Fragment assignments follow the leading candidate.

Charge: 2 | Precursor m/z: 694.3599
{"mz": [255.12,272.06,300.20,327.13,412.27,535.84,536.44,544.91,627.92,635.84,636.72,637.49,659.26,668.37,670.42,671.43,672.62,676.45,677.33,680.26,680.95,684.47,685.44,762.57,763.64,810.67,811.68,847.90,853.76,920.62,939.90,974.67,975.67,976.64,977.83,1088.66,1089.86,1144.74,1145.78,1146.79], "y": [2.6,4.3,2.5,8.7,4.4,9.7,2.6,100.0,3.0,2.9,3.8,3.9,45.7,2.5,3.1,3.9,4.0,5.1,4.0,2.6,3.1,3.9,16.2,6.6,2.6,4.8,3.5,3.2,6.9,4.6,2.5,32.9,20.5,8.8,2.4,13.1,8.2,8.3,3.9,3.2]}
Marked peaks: none
ID: no confident match
Neutral mass: 1386.705 Da

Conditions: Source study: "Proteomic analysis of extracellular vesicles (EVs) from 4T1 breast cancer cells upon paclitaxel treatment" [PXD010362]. In terms of species, the sample is from Mus musculus. Conditions of this sample: strain: 4T1; material: extracellular vesicles; treatment: paclitaxel; time: 72 h; medium: EV-depleted medium with 5% FBS. Instrument = LTQ Orbitrap Elite. Fragment tolerance: 0.5 m/z.